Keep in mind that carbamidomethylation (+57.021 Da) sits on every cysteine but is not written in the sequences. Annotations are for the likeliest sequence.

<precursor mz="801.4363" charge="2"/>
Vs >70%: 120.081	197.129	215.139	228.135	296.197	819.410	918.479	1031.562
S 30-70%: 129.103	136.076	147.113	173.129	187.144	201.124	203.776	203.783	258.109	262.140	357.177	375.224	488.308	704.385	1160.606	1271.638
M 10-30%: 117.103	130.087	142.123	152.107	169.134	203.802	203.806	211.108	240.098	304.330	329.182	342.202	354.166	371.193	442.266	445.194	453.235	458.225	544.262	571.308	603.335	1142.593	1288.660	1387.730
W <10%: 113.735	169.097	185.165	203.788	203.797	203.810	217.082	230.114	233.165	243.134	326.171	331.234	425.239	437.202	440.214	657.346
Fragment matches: 129.103 y1-H2O | 130.087 y1-NH3 | 147.113 y1 | 173.129 int. TV-CO | 187.144 a2 | 197.129 b2-H2O | 201.124 int. TV | 215.139 b2 | 217.082 int. DT | 228.135 int. VQ | 230.114 int. QE-CO | 240.098 int. QE-H2O | 243.134 int. EI | 258.109 int. QE | 262.140 y2 | 296.197 b3-H2O | 329.182 int. TVQ | 342.202 int. EIV | 357.177 int. VQE | 371.193 int. QEI | 375.224 y3 | 425.239 b4-NH3 | 442.266 b4 | 445.194 int. DTDL | 458.225 int. TVQE | 488.308 y4 | 571.308 b5 | 603.335 y5 | 704.385 y6 | 819.410 y7 | 918.479 y8 | 1031.562 y9 | 1142.593 y10-H2O | 1160.606 y10 | 1271.638 y11-NH3 | 1288.660 y11 | 1387.730 y12
Suggested sequence: LTVQEIVDTDLLDK, 99%
Precursor mass error: +1.3 ppm
Matched intensity: 75%
Bond coverage: 12 of 13
Precursor neutral mass: 1600.858 Da

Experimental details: Digestion was done with trypsin. Instrument: Q Exactive.